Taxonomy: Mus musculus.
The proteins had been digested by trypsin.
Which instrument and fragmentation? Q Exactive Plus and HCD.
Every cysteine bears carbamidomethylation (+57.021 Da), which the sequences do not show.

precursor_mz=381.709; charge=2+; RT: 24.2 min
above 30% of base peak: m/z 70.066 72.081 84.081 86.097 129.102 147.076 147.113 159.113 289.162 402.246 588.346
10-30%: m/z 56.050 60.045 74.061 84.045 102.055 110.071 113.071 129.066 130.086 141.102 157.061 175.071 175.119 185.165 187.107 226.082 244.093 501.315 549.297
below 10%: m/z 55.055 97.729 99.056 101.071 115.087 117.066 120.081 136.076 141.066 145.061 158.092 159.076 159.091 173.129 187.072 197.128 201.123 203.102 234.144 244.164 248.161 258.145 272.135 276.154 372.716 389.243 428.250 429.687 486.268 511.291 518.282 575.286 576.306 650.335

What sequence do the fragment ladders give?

Precursor m/z 381.709, charge 2+, neutral mass 761.403 Da.

From a start of water plus a proton (19.018), the y ions read from the C-terminal end:
y1 175.119: +156.101 = R
y(n) 289.162: +114.043 = a gap consistent with N, or G + G
y(n) 402.246: +113.084 = L/I
y(n) 501.315: +99.069 = V
y(n) 588.346: +87.031 = S
Gap from the last y ion to MH+: 174.06 = a gap consistent with S + S

The steps fix [gap 174.06]SVL[gap 114.043]R, where a mass stands for residues that they leave open. L stands for leucine or isoleucine, which have the same mass.

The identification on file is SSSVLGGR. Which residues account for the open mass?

The gap of 174.06 is SS, calculated 174.064.
The gap of 114.043 is GG, calculated 114.043.
The peptide's calculated mass is 761.403 Da.

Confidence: 99%
Identified fragments: y1 (175.119) | y3 (289.162) | y4 (402.246) | y5 (501.315) | y6 (588.346) | b2 (175.071) | y1-NH3 (158.092) | y3-NH3 (272.135) | b2-H2O (157.061) | b3-H2O (244.093) | a1 (60.045) | a2 (147.076) | internal SV-CO (159.113) | internal SV (187.107) | imm(V) (72.081) | imm(L/I) (86.097)